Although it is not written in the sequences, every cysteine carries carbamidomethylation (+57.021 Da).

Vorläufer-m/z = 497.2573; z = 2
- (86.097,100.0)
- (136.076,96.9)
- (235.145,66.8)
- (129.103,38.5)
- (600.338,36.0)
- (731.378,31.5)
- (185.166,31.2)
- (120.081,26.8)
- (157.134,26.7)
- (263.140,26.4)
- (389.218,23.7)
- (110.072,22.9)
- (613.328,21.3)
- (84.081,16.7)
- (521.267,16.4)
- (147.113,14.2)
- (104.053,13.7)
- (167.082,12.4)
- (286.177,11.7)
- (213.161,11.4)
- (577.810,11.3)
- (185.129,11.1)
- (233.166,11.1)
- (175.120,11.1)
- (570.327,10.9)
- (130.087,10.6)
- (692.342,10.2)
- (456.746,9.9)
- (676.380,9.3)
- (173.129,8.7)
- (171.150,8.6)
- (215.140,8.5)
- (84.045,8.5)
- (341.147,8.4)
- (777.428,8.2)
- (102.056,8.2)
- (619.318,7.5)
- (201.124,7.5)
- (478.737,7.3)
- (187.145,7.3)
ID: YVMPQDLK
Confidence: highly likely, 90%
Alternative assignments: nothing close
Theoretical neutral mass: 992.5001 Da
Share of listed intensity explained: 56%
Peak assignments: 86.097 = imm L/I, 136.076 = imm Y, 235.145 = a2, 129.103 = y1-18, 600.338 = y5, 731.378 = y6, 263.140 = b2, 84.081 = imm K-17, 147.113 = y1, 104.053 = imm M, 130.087 = y1-17, 84.045 = imm Q-17, 341.147 = internal PQD

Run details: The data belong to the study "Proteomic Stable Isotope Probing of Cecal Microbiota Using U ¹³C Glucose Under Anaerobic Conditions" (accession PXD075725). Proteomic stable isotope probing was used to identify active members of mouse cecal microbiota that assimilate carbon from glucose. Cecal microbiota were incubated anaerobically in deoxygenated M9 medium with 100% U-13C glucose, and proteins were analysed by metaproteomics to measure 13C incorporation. Experimental condition: organism: mouse cecal microbiota; treatment: 100% U-13C glucose labelling; medium: deoxygenated M9 medium with 0.3 g/L sodium thioglycolate; setting: anaerobic incubation. Digestion: trypsin. Which instrument and fragmentation? Orbitrap Fusion Lumos and HCD.